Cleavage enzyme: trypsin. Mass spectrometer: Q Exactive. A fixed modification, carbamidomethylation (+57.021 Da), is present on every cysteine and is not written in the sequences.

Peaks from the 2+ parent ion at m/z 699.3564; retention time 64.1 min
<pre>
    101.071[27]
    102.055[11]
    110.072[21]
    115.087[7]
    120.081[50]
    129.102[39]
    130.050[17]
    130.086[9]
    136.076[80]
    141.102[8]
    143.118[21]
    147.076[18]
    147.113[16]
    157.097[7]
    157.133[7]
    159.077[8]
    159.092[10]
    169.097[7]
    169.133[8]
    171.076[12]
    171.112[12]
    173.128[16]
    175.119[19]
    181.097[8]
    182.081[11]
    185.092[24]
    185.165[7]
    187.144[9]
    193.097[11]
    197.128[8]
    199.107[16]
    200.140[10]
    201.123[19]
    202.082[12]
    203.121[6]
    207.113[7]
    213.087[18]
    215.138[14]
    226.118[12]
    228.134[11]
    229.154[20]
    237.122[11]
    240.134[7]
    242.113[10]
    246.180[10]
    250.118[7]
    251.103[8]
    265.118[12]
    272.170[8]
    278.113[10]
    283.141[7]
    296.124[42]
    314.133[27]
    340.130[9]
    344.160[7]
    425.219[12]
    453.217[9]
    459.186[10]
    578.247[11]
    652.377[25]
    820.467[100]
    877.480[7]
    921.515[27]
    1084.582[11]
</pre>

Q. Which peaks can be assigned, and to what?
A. 175.119 (y1 +R) | 272.170 (y2 +P) | 652.377 (y6) | 820.467 (y8 +PA) | 921.515 (y9 +T) | 1084.582 (y10 +Y) | 213.087 (b2 +DP) | 314.133 (b3 +T) | 578.247 (b5 +YT) | 296.124 (b3-18) | 459.186 (b4-18) | 185.092 (a2) | 136.076 (imm(Y))

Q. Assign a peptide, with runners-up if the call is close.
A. DPTYTPAPPSVPR
Match confidence: confident

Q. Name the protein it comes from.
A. Titin isoform X1 (ttn.2, A0AC58GHF7), residues 28033 to 28045.

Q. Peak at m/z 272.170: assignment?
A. The annotation at m/z 272.170 is y2, which stands for the last 2 residues (PR), charge 1+.

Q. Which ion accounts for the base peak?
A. m/z 820.467 is y8: the last 8 residues (PAPPSVPR), charge 1+.